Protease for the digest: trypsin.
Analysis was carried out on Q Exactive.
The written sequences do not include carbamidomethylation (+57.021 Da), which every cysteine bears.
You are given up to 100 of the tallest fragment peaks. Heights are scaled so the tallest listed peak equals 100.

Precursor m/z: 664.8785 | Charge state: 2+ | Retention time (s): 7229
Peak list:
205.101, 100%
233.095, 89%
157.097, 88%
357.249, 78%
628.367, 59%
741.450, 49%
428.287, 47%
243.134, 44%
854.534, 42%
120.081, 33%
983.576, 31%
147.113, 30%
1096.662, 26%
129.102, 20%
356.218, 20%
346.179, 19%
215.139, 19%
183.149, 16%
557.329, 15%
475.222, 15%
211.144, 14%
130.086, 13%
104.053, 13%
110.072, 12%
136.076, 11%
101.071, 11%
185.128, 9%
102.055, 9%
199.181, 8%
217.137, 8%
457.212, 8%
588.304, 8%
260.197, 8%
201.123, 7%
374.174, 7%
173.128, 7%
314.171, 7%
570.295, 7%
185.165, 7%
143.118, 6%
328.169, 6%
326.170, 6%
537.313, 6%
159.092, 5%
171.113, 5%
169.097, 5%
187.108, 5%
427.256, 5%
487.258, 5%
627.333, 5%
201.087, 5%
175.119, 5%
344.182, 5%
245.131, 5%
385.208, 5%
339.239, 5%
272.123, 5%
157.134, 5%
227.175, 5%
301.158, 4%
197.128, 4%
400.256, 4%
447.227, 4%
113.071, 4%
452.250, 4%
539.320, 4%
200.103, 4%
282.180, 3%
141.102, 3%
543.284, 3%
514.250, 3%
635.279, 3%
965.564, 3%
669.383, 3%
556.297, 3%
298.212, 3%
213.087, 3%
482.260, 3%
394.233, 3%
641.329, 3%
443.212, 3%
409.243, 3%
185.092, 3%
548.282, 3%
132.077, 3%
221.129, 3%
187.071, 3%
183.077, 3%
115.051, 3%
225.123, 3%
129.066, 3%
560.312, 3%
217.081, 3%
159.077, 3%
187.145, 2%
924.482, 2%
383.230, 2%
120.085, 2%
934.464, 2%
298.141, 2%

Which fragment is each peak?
{"147.113": "y1", "260.197": "y2", "357.249": "y3", "428.287": "y4", "557.329": "y5", "628.367": "y6", "741.450": "y7", "854.534": "y8", "983.576": "y9", "1096.662": "y10", "233.095": "b2", "346.179": "b3", "475.222": "b4", "588.304": "b5", "129.102": "y1-H2O", "130.086": "y1-NH3", "339.239": "y3-H2O", "539.320": "y5-H2O", "965.564": "y9-H2O", "328.169": "b3-H2O", "457.212": "b4-H2O", "570.295": "b5-H2O", "205.101": "a2", "447.227": "a4", "560.312": "a5", "141.102": "int(AP-CO)", "157.134": "int(IA-CO)", "169.097": "int(AP)", "183.077": "int(AE-H2O)", "183.149": "int(PI-CO)", "185.128": "int(IA)", "199.181": "int(LI-CO)", "201.087": "int(AE)", "211.144": "int(PI)", "215.139": "int(LE-CO)", "217.137": "int(ML-CO)", "225.123": "int(LE-H2O)", "227.175": "int(LI)", "243.134": "int(LE)", "245.131": "int(ML)", "272.123": "int(AEA)", "282.180": "int(API)", "298.141": "int(EAP)", "298.212": "int(LIA)", "314.171": "int(IAE)", "356.218": "int(LEL)", "374.174": "int(MLE)", "385.208": "int(IAEA)", "427.256": "int(ELIA)", "487.258": "int(MLEL)", "102.055": "immonium E", "104.053": "immonium M"}

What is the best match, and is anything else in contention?
TMLELIAEAPIK
Confidence: almost certain, 99%

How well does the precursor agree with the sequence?
Calc. m/z 664.8783, error +0.2 ppm.

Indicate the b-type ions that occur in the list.
b2, b3, b4 and b5.